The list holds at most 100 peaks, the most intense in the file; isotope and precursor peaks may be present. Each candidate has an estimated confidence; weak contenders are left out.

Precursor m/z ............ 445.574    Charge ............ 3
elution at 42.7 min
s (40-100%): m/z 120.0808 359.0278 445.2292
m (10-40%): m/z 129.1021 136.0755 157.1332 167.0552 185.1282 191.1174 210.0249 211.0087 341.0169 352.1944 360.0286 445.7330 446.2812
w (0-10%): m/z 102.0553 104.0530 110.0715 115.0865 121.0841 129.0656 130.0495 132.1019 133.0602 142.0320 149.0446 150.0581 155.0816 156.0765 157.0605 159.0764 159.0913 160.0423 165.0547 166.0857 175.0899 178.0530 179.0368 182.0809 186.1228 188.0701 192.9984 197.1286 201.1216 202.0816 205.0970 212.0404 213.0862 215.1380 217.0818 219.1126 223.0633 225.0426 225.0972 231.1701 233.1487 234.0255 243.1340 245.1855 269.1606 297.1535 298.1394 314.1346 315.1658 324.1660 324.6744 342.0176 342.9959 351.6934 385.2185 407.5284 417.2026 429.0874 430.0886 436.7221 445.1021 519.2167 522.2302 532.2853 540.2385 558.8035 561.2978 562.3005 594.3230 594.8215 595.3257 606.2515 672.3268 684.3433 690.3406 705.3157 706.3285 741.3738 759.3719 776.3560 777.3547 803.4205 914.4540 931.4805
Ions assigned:
m/z 120.0808: imm(F)
m/z 191.1174: a2
m/z 132.1019: y1
m/z 561.2978: y5
m/z 690.3406: y6
m/z 594.3230: y11++
m/z 803.4205: y7
m/z 931.4805: y8
m/z 186.1228: y3-H2O++
m/z 102.0553: imm(E)
m/z 558.8035: y10++
m/z 121.0841: imm(F) 13C
m/z 215.1380: y2-H2O
m/z 219.1126: b2
m/z 594.8215: y11++ 13C
m/z 914.4540: y8-NH3
m/z 233.1487: y2
m/z 532.2853: b5
m/z 672.3268: y6-H2O
m/z 385.2185: internal AGKQ
m/z 562.3005: y5 13C
m/z 595.3257: y11++ 13C2
First choice: FAGKQLEDGRTL, probability 99%
Molecular formula: C58H95N17O19
Matched intensity: 22%
Neutral mass: 1333.700 Da
Stretches of unproven order: G3-K4, D8-R10

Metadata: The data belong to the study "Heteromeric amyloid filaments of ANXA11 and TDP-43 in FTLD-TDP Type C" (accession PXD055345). Source organism: Homo sapiens. Recorded for this sample: material: prefrontal cortex, sarkosyl-insoluble filament extract; clinical group: FTLD-TDP type C; extract: sarkosyl-insoluble, chymotrypsin digest; fraction: 1. Digested with chymotrypsin. Note that the data were acquired on Q Exactive Plus with HCD fragmentation.